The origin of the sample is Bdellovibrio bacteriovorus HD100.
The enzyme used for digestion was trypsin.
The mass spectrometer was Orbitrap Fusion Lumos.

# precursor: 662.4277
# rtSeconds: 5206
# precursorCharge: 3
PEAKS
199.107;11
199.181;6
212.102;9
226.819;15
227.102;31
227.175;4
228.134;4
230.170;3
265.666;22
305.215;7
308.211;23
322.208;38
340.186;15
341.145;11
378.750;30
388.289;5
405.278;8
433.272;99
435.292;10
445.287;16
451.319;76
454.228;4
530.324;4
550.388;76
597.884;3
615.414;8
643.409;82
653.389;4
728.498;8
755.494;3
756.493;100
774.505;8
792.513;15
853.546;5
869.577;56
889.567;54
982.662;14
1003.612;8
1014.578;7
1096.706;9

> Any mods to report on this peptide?
Yes, a TMTpro tag on the N-terminus and a TMTpro tag on K12.

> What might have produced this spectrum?
[TMTpro]-QPLILINPEIVK[TMTpro]
Probability correct: 0.99

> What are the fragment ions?
y1 (451.319) | y2 (550.388) | y4 (792.513) | y5 (889.567) | y5 2+ (445.287) | y6 (1003.612) | b1 (433.272) | b2 (530.324) | b3 (643.409) | b4 (756.493) | b5 (869.577) | b6 (982.662) | b7 (1096.706) | y4-H2O (774.505) | a1 (405.278) | a3 (615.414) | a4 (728.498) | internal PE-CO (199.107) | internal LI-CO (199.181) | internal NP (212.102) | internal PE (227.102) | internal LI (227.175) | internal IN (228.134) | internal PEI (340.186) | internal NPE (341.145) | internal INPE (454.228) | whole tag (305.215)

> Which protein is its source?
Peptide deformylase (def, Q6MJL6), residues 86 to 97.